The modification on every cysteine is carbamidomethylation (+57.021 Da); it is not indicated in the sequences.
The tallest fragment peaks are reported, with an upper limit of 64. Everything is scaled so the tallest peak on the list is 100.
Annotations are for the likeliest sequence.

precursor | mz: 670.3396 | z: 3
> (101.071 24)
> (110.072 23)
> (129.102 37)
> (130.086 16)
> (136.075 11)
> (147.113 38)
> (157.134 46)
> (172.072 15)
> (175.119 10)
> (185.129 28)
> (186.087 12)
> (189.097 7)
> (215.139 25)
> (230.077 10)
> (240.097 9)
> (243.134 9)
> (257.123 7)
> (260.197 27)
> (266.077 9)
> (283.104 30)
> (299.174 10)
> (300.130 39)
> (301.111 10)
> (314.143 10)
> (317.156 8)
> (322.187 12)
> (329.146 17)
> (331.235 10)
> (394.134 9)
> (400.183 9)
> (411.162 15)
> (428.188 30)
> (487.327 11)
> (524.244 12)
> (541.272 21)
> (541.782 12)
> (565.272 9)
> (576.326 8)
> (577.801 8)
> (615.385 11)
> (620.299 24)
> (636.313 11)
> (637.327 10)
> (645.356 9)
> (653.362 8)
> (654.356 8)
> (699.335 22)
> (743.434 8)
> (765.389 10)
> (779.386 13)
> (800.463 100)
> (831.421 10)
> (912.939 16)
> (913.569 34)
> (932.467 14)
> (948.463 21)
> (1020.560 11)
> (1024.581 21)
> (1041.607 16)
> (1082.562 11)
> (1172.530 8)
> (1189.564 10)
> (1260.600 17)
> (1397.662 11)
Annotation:
- y1, 147.11
- y2, 260.20
- y3, 331.24
- y6, 645.36
- y9, 932.47
- y11, 1189.56
- y12, 1260.60
- y13, 1397.66
- y13^2+, 699.34
- y17^2+, 912.94
- y18^2+, 948.46
- b2, 185.13
- b3, 299.17
- y1-H2O, 129.10
- y1-NH3, 130.09
- y11-NH3, 1172.53
- a2, 157.13
- int NDV, 329.15
- int ANDV, 400.18
- immonium Q, 101.07
- immonium H, 110.07
Putative peptide: IANDVVHAQESGE[Methyl]NAEAIK
Est. probability: 0.45
Alternative assignments: IANDVVHAQE[Methyl]SGENAEAIK (0.15)
The peaks do not settle the modification site.

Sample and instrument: The sample is from Dreissena rostriformis bugensis. Quagga mussels (Dreissena bugensis) were exposed for nine days to microplastic particles of polyamide, polyethylene terephthalate, polystyrene or polylactic acid, or to ground mussel shell as a natural particle control. Behaviour, antioxidant enzyme activity and the digestive gland proteome were compared between exposure groups. Recorded for this sample: material: digestive gland. For digestion, trypsin was used. The peptides were measured on Q Exactive HF-X.